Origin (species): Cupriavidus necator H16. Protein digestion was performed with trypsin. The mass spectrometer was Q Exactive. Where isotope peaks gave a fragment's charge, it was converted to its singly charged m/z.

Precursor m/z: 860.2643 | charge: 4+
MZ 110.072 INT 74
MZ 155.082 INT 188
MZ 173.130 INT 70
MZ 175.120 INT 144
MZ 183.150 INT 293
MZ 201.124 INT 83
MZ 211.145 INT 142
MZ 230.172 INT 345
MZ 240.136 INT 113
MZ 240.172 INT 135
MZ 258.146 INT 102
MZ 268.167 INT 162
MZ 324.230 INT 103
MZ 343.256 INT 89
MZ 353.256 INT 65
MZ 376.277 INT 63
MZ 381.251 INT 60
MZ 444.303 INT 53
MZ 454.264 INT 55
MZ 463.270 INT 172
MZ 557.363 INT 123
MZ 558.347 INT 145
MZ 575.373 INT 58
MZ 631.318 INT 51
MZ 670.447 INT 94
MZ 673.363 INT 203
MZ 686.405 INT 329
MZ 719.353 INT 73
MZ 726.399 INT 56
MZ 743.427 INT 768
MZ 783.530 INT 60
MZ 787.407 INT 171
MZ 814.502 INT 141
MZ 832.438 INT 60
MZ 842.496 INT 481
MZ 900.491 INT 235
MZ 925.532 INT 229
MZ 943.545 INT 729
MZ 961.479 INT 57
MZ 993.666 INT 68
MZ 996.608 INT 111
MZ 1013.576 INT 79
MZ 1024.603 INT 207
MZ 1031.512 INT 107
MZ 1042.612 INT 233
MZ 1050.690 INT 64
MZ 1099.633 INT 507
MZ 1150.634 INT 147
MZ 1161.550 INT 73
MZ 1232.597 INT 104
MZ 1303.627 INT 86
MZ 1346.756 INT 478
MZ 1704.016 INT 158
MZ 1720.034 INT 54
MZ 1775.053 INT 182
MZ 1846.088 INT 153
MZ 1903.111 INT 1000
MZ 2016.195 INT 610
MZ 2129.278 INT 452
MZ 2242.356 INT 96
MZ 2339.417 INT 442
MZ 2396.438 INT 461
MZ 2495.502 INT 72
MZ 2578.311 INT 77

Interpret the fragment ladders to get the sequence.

The precursor is at m/z 860.2643, its charge is 4+, and its neutral mass is 3437.028 Da.

y fragments, read from the C-terminus, starting with one water and one proton (19.018):
y1 175.120: +156.102 = R
y(n) 673.363: +498.243 = a gap that this step does not resolve
y(n) 787.407: +114.044 = N
y(n) 900.491: +113.084 = L/I
y(n) 1013.576: +113.085 = L/I
y(n) 1150.634: +137.058 = H
y(n) 1346.756: +196.122 = a gap that may be P + V (this step gives no order)
y(n) 1704.016: +357.260 = K(+229.16)
y(n) 1775.053: +71.037 = A
y(n) 1846.088: +71.035 = A
y(n) 1903.111: +57.023 = G
y(n) 2016.195: +113.084 = L/I
y(n) 2129.278: +113.083 = L/I
y(n) 2242.356: +113.078 = L/I
y(n) 2339.417: +97.061 = P
y(n) 2396.438: +57.021 = G
y(n) 2495.502: +99.064 = V
Interval from the last y ion to the full peptide (MH+): 942.53 = a gap that this step does not resolve

Reading from the N-terminal end, the b series starts at a proton (1.007):
b1 343.256: +342.249 = L/I with the terminal +229.16
b2 444.303: +101.047 = T
b(n) 558.347: +114.044 = a mass that would fit N, or G + G
b(n) 686.405: +128.058 = Q
b(n) 743.427: +57.022 = G
b(n) 842.496: +99.069 = V
b(n) 943.545: +101.049 = T
b(n) 1042.612: +99.067 = V
b(n) 1099.633: +57.021 = G

Combined: [TMT6plex]-LT<gap 114.044>QGVTVGPLLLGAAK[TMT6plex]<gap 196.122>HLLN<gap 498.243>R. These steps give only the mass of each gap. L stands for leucine or isoleucine, which have the same mass.

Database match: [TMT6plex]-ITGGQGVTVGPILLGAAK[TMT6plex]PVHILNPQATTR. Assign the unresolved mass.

114.044 = GG (calculated 114.043)
196.122 = PV (calculated 196.121)
498.243 = PQATT (calculated 498.244)
Its calculated mass is 3437.029 Da, and the precursor gives 3437.028.

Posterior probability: 99%
Assigned peaks:
| m/z | ion |
|---|---|
| 175.120 | y1 |
| 673.363 | y6 |
| 787.407 | y7 |
| 900.491 | y8 |
| 1013.576 | y9 |
| 1150.634 | y10 |
| 1346.756 | y12 |
| 1704.016 | y13 |
| 1775.053 | y14 |
| 1846.088 | y15 |
| 1903.111 | y16 |
| 2016.195 | y17 |
| 2129.278 | y18 |
| 2242.356 | y19 |
| 2339.417 | y20 |
| 2396.438 | y21 |
| 2495.502 | y22 |
| 343.256 | b1 |
| 444.303 | b2 |
| 558.347 | b4 |
| 686.405 | b5 |
| 743.427 | b6 |
| 842.496 | b7 |
| 943.545 | b8 |
| 1042.612 | b9 |
| 1099.633 | b10 |
| 726.399 | b6-NH3 |
| 925.532 | b8-H2O |
| 1024.603 | b9-H2O |
| 814.502 | a7 |
| 155.082 | internal-GP |
| 173.130 | internal-VT-CO |
| 183.150 | internal-PI-CO |
| 201.124 | internal-VT |
| 211.145 | internal-PI |
| 240.136 | internal-GVT-H2O |
| 258.146 | internal-GVT |
| 268.167 | internal-GPI |
| 324.230 | internal-PIL |
| 381.251 | internal-GPIL |
| 557.363 | internal-GAAK[TMT6plex] |
| 110.072 | immonium H |
| 230.172 | cleaved tag |